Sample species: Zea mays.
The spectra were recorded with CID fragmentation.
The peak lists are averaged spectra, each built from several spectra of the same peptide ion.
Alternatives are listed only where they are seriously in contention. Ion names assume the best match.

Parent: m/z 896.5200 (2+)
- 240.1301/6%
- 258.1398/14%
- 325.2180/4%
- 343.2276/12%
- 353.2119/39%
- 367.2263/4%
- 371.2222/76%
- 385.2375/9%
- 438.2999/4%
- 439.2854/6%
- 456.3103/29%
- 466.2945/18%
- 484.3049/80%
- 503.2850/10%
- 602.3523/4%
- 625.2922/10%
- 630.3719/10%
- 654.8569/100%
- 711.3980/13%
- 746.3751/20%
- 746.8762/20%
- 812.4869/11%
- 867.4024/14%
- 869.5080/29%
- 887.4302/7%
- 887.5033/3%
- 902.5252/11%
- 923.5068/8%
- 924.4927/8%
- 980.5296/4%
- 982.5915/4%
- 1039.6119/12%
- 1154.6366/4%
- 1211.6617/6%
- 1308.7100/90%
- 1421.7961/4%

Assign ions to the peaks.
503.2850 is y5, 602.3523 is y6, 812.4869 is y8, 869.5080 is y9, 982.5915 is y10, 1039.6119 is y11, 1154.6366 is y12, 1211.6617 is y13, 1308.7100 is y14, 654.8569 is y14^2, 1421.7961 is y15, 711.3980 is y15^2, 258.1398 is b3, 371.2222 is b4, 484.3049 is b5, 923.5068 is b10, 980.5296 is b11, 240.1301 is b3-H2O, 353.2119 is b4-H2O, 466.2945 is b5-H2O, 343.2276 is a4, 456.3103 is a5, 887.5033 is precursor-H2O^2, 367.2263 is int. GPLV

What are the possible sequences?
GVTLIPGDGIGPLVTGAVR
Estimated probability: 0.99

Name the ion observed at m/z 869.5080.
The ion y9 accounts for m/z 869.5080: the last 9 residues (GPLVTGAVR), charge 1+.

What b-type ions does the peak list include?
b3, b4, b5, b10 and b11.

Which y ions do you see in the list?
y5, y6, y8, y9, y10, y11, y12, y13, y14 and y15.

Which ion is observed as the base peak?
Ion y14^2 is the peak at m/z 654.8569: the last 14 residues (PGDGIGPLVTGAVR), charge 2+.